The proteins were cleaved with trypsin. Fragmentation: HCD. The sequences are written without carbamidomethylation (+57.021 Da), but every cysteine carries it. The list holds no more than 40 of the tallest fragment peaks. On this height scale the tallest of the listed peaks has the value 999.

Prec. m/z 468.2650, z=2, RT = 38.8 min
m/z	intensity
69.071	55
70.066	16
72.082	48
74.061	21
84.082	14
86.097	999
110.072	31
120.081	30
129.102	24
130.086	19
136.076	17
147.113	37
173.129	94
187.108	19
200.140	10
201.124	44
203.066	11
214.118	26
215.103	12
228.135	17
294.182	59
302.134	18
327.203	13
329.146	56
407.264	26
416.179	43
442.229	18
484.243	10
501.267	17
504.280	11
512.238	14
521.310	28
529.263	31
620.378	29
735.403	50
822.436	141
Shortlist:
  ISDVNLFK (very high, 99%)
Elemental formula: C43H70N10O13; Error: +3.3 ppm; Matched intensity: 93%; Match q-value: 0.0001; Stretches of unproven order: none
What each peak is:
  72.082 imm V
  84.082 imm K-17
  86.097 imm L/I
  120.081 imm F
  129.102 y1-18
  130.086 y1-17
  147.113 y1
  173.129 a2
  187.108 int. DV-28
  200.140 int. NL-28
  201.124 b2
  203.066 int. SD
  214.118 int. VN
  215.103 int. DV
  228.135 int. NL
  294.182 y2
  302.134 int. SDV
  327.203 int. VNL
  329.146 int. DVN
  407.264 y3
  416.179 int. SDVN
  442.229 int. DVNL
  501.267 a5
  504.280 y4-17
  512.238 b5-17
  521.310 y4
  529.263 b5
  620.378 y5
  735.403 y6
  822.436 y7